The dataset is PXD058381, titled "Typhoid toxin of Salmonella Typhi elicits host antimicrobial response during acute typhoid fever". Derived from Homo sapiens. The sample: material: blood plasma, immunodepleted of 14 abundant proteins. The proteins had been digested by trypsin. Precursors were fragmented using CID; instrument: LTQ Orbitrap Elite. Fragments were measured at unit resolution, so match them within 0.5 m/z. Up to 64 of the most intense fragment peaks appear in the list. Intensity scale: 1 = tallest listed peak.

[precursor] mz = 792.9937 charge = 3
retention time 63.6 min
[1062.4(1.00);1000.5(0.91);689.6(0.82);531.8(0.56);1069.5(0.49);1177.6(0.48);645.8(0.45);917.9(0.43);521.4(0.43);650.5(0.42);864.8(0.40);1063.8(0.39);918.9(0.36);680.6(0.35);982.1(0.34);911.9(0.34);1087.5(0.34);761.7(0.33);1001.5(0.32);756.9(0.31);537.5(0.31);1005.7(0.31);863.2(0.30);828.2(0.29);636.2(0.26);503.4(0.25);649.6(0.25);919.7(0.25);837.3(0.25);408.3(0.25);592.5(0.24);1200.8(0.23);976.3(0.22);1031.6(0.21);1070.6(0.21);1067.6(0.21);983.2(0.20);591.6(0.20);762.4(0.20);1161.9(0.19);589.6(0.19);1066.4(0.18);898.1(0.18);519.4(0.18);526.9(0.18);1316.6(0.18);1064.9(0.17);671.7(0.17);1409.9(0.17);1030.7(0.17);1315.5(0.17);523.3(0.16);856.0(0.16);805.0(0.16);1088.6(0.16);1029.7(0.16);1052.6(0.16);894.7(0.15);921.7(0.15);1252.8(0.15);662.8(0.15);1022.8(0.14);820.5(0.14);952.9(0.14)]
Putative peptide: ATFGC[Trioxidation]HDGYSLDGPEEIEC[Carbamidomethyl]TK
Probability correct: 80%
Other possibilities: anything else - 20%
Neutral mass: 2375.959 Da
Peaks accounted for:
y3 408.3
y8²⁺ 503.4
y4-H2O 519.4
y9²⁺ 531.8
y4 537.5
y10²⁺ 589.6
y11²⁺ 645.8
b12-H2O²⁺ 649.6
y5 650.5
y12²⁺ 689.6
b8 837.3
b17-H2O²⁺ 911.9
b9 1000.5
b9 M+1 1001.5
y8 1005.7
y18²⁺ 1029.7
y9 1062.4
b10 1087.5
b10 M+1 1088.6
y10 1177.6
b12 1315.5